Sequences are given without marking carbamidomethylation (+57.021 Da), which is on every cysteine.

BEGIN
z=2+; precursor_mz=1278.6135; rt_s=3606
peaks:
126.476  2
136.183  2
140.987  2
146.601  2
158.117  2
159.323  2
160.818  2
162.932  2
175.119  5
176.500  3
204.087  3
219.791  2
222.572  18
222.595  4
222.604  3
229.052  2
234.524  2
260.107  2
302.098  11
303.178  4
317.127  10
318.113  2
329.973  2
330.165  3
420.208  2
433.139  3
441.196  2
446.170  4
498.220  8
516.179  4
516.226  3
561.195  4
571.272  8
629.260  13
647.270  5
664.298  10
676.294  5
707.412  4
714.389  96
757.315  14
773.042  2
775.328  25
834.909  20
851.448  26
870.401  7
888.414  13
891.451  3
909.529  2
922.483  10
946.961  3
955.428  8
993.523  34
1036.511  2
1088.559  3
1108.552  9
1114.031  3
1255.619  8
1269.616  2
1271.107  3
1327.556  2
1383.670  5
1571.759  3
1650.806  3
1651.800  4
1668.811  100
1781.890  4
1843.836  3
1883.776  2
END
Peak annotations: 175.119 y1+ +R, 303.178 y2+ +Q, 714.389 y6+, 851.448 y7+ +H, 922.483 y8+ +A, 993.523 y9+ +A, 1108.552 y10+ +D, 1255.619 y11+ +F, 1383.670 y12+ +Q, 1571.759 y14+ +ST, 1668.811 y15+ +P, 834.909 y15++, 1781.890 y16+ +I, 891.451 y16++, 1114.031 y20++, 330.165 b3+ +TLD, 516.226 b5+ +EG, 647.270 b6+ +M, 775.328 b7+ +Q, 888.414 b8+ +I, 1650.806 y15-H2O+, 946.961 y17-NH3++, 441.196 b4-H2O+, 498.220 b5-H2O+, 629.260 b6-H2O+, 757.315 b7-H2O+, 870.401 b8-H2O+, 1269.616 parent-H2O++, 260.107 int(MQ), 302.098 int(DEG), 317.127 int(GMQ), 318.113 int(EGM), 433.139 int(DEGM), 446.170 int(EGMQ), 676.294 int(PSTQFD), 1651.800 y15-H2O+ iso1
Plausible peptides:
* TLDEGMQIPSTQFDAAHPTNVQR (0.99)
Modifications: none
Elemental formula: C108H170N32O38S
Precursor mass error: +2.0 ppm
Intensity explained: 81%
Protein match: Catenin beta-1 (CTNNB1, P35222)
Residues: 102-124
Residues the ladder does not order: T1-D3, E4-G5, S10-T11, P18-V21

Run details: Species of origin: Homo sapiens. Recorded for this sample: material: bladder tissue; method: LC-MS/MS, Q Exactive HF. Fragmentation used: HCD.